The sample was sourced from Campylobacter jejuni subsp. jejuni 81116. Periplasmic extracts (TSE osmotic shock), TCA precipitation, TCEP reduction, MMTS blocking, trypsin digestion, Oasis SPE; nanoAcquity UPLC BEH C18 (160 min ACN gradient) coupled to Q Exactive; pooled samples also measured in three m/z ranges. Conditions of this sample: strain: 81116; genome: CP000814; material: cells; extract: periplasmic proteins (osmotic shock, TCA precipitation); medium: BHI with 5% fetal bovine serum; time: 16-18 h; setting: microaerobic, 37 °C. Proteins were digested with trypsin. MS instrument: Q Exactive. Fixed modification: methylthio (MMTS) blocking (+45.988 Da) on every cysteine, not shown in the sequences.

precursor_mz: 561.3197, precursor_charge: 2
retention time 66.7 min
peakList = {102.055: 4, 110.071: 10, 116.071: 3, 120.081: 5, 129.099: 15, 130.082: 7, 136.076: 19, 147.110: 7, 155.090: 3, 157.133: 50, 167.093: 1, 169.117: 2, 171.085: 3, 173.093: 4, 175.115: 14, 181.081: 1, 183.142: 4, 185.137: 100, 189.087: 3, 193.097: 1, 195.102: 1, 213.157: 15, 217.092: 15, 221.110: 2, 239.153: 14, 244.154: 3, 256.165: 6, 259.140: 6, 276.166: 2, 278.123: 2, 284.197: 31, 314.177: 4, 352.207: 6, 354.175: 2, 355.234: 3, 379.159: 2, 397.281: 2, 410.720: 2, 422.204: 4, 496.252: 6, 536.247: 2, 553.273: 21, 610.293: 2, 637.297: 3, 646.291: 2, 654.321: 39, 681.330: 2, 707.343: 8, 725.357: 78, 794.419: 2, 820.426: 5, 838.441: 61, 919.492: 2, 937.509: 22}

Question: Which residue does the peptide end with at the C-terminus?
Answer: R, arginine.

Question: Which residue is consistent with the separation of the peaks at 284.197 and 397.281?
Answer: With a residue mass of 113.084, leucine or isoleucine (L/I) matches the gap of 113.084.

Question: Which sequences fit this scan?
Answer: ALVIATGGYTR (0.99)

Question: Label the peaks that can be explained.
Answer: 276.166 is y2, 496.252 is y4, 553.273 is y5, 654.321 is y6, 725.357 is y7, 838.441 is y8, 937.509 is y9, 284.197 is b3, 397.281 is b4, 259.140 is y2-NH3, 422.204 is y3-NH3, 536.247 is y5-NH3, 637.297 is y6-NH3, 707.343 is y7-H2O, 354.175 is y7-H2O(2+), 820.426 is y8-H2O, 410.720 is y8-H2O(2+), 919.492 is y9-H2O, 157.133 is a2, 173.093 is int AT, 379.159 is int TGGY, 136.076 is immonium Y